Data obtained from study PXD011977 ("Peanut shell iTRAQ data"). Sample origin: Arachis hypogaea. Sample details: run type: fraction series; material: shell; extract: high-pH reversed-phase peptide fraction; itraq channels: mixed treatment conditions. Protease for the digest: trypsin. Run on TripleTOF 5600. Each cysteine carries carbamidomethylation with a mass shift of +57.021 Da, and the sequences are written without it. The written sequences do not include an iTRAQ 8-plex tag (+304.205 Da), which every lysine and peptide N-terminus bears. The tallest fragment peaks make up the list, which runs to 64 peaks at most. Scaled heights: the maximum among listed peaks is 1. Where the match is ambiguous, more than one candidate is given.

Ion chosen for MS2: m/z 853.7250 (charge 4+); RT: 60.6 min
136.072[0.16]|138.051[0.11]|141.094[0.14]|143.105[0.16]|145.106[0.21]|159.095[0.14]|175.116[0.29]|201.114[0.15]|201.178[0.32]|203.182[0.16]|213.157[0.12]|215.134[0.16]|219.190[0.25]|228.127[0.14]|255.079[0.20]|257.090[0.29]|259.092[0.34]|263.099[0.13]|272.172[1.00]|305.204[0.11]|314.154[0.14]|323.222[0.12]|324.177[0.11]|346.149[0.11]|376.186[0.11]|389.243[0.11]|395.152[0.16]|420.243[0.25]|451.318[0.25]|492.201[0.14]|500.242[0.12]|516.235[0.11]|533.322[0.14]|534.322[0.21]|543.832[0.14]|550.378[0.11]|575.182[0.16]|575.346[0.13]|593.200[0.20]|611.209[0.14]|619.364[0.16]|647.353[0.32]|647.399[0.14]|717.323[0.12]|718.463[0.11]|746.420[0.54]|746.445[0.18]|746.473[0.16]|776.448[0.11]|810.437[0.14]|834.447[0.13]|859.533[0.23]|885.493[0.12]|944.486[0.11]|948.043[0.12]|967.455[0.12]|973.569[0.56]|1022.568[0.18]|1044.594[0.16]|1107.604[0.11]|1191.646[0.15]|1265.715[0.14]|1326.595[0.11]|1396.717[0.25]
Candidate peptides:
1. DLNVLNLFDAVIISSEVGYEKPDPR (confidence 90%)
Modified residues: only the fixed ones | Formula: C140[13C]14H247N37[15N]2O47 | Theoretical neutral mass: 3410.8547 Da | Share of listed intensity explained: 27% | Bond coverage: 8 of 24 | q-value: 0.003 | Order taken from the database: N3-V4, L7-I13, S14-D23
Assignments: 272.172 [y2] | 973.569 [b6] | 175.116 [y1] | 420.243 [b1] | 859.533 [b5] | 746.445 [b4] | 619.364 [a3] | 1191.646 [y7-17] | 533.322 [b2] | 834.447 [y12^2] | 376.186 [internal LFD]